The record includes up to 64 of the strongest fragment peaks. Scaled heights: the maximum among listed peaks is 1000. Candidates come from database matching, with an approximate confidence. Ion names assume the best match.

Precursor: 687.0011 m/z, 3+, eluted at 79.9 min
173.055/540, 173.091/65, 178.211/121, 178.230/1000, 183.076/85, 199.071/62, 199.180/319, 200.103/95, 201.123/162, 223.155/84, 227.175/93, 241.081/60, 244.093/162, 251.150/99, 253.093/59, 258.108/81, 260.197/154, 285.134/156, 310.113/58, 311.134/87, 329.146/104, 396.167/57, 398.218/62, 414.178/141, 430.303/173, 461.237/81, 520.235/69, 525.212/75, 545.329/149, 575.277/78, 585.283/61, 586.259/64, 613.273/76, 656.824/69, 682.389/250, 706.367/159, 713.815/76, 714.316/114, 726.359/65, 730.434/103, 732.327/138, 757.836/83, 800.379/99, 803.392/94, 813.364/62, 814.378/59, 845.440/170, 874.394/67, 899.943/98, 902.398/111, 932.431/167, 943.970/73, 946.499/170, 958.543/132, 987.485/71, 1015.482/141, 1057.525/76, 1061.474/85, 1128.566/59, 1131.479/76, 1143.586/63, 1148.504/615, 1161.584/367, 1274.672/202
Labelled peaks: 260.197: y2; 430.303: y4; 545.329: y5; 682.389: y6; 946.499: y8; 1161.584: y10; 1274.672: y11; 706.367: y12 2+; 943.970: y16 2+; 173.055: b1; 244.093: b2; 757.836: b12 2+; 1057.525: y9-NH3; 1143.586: y10-H2O; 899.943: y15-NH3 2+; 310.113: int(HDG); 311.134: int(AQE-H2O); 329.146: int(AQE); 396.167: int(EFH-H2O); 398.218: int(FHL); 414.178: int(EFH)
Match: [Carbamyl]-EAQEFHLSQTYHDGLLK
Estimated probability: 0.85
Chemical formula: C91H135N25O30 | Calculated mass: 2057.9807 Da | Mass error: +0.4 ppm | Precursor neutral mass: 2057.981 Da

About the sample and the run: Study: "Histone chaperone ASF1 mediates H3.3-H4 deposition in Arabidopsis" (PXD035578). Origin (species): Arabidopsis thaliana. Sample conditions: strain: Col-0; method: IP-MS, 140 min gradient, Orbitrap. Digestion was done with trypsin. Fragmentation was carried out by HCD.